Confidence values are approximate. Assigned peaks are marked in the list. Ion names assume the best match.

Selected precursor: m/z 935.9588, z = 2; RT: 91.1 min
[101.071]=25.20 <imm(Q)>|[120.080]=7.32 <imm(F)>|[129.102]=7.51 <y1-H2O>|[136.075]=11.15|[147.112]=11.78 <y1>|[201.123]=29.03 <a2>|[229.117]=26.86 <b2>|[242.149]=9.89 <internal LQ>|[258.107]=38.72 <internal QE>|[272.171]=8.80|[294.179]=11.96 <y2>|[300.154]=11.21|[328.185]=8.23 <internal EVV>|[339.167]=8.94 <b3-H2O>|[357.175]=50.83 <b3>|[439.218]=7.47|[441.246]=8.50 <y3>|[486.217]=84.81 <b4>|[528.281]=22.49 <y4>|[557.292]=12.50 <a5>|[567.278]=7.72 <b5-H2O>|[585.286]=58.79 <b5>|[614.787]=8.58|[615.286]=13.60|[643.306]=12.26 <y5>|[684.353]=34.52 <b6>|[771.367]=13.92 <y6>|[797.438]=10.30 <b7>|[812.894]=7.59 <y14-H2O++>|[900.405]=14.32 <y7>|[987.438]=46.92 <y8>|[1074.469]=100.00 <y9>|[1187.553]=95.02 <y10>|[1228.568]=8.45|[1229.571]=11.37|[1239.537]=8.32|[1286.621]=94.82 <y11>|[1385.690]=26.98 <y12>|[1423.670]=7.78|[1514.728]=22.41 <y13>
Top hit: DLQEVVLSSEQDSFFK [firm, 99%]
Modifications: none | Molecular formula: C83H127N19O30 | Theoretical neutral mass: 1869.8996 Da | Explained intensity: 90% | Measured neutral mass: 1869.903 Da | Residues whose order the peaks leave open: D1-L2

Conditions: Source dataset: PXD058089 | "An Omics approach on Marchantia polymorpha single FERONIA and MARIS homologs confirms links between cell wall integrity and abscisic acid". The sample originates from Marchantia polymorpha. Sample conditions: run type: fraction series; material: thallus with rhizoids; pooled conditions: Tak-1, Tak-2, Mpfer-1, Mpmri-1; extract: strong cation exchange fractionation; fraction: SCX fraction 5. Enzymatic digestion was performed using trypsin. Mass spectrometer: Q Exactive Plus. Fragmentation method: HCD.